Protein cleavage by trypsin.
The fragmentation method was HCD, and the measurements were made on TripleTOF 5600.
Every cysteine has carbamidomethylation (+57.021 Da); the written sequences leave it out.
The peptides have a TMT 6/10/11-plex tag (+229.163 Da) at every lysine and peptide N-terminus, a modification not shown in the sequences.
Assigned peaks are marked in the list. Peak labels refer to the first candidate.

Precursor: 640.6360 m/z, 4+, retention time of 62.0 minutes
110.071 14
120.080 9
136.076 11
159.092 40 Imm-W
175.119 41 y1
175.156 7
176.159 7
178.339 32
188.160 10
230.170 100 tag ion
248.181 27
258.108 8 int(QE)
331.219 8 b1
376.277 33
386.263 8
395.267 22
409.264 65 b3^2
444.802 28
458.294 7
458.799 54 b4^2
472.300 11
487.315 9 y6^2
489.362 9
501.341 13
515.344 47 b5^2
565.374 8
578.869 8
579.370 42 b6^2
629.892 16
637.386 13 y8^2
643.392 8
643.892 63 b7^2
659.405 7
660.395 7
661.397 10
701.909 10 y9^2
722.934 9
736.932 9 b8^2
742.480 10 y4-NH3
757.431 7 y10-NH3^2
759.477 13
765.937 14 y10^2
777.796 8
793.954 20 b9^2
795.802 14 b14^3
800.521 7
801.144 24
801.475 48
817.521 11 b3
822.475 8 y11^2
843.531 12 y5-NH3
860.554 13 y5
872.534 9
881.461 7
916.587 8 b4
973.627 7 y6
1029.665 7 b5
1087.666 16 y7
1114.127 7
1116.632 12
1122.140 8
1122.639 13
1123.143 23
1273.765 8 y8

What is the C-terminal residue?
Arginine, R.

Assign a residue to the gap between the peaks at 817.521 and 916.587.
Subtraction gives 99.066, which matches the residue mass of valine (V) (99.068).

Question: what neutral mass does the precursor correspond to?
Taking the proton mass 1.00728 off the m/z and then multiplying by 4 gives 2558.515 Da.

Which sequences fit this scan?
TKEVIQEWNLTNIKR (99%)

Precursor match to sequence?
m/z calculated: 640.6361. Resulting error: -0.2 ppm.

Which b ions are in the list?
b1, b3, b4, b5, b6, b7, b8, b9 and b14.

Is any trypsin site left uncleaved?
2, namely after K2 and K14.

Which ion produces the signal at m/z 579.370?
Ion: b6^2. m/z: 579.370. Corresponds to the first 6 residues (TKEVIQ), charge 2+.